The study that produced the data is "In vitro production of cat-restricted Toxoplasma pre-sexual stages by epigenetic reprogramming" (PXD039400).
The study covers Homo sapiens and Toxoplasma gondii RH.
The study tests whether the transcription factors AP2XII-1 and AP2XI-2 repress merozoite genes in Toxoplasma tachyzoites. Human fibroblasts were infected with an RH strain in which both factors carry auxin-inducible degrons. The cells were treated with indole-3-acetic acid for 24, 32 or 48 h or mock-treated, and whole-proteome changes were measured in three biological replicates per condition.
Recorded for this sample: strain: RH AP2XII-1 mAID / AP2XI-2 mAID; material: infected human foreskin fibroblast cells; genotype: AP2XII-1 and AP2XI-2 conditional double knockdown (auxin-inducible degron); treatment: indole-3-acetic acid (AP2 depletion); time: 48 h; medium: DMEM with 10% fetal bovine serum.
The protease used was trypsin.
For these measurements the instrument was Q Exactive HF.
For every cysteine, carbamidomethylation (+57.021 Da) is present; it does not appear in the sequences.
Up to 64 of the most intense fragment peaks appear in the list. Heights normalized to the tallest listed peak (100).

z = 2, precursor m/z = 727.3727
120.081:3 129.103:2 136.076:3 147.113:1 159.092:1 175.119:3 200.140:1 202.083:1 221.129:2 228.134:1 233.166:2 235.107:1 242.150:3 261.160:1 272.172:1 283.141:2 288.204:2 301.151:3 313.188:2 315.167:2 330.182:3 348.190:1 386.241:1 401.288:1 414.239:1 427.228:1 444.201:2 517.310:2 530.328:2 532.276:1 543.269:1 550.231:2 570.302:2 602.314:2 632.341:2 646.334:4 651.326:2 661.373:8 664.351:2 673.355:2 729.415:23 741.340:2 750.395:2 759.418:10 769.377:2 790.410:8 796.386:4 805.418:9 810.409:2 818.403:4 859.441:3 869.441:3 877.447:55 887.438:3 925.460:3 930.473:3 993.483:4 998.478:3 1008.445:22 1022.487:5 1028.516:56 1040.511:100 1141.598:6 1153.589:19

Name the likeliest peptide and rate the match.
VSNLYSEMELLR - 0.99

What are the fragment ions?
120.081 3 ?
129.103 2 ?
136.076 3 Y immonium
147.113 1 ?
159.092 1 ?
175.119 3 y1
200.140 1 int(NL-CO)
202.083 1 int(SN)
221.129 2 ?
228.134 1 int(NL)
233.166 2 ?
235.107 1 ?
242.150 3 ?
261.160 1 ?
272.172 1 ?
283.141 2 b3-H2O
288.204 2 y2
301.151 3 b3
313.188 2 ?
315.167 2 int(SNL)
330.182 3 ?
348.190 1 ?
386.241 1 a4
401.288 1 y3
414.239 1 b4
427.228 1 ?
444.201 2 ?
517.310 2 ?
530.328 2 y4
532.276 1 ?
543.269 1 ?
550.231 2 ?
570.302 2 ?
602.314 2 ?
632.341 2 ?
646.334 4 ?
651.326 2 ?
661.373 8 y5
664.351 2 ?
673.355 2 ?
729.415 23 ?
741.340 2 ?
750.395 2 ?
759.418 10 ?
769.377 2 ?
790.410 8 y6
796.386 4 ?
805.418 9 ?
810.409 2 ?
818.403 4 ?
859.441 3 y7-H2O
869.441 3 ?
877.447 55 y7
887.438 3 ?
925.460 3 ?
930.473 3 ?
993.483 4 ?
998.478 3 ?
1008.445 22 ?
1022.487 5 ?
1028.516 56 ?
1040.511 100 y8
1141.598 6 ?
1153.589 19 y9

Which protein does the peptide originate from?
Signal peptidase complex subunit 2 (BN1205_026355, A0A0F7UXE8, Toxoplasma gondii), residues 52 to 63 (shared; other genes: 1).

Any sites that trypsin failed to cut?
No site was missed.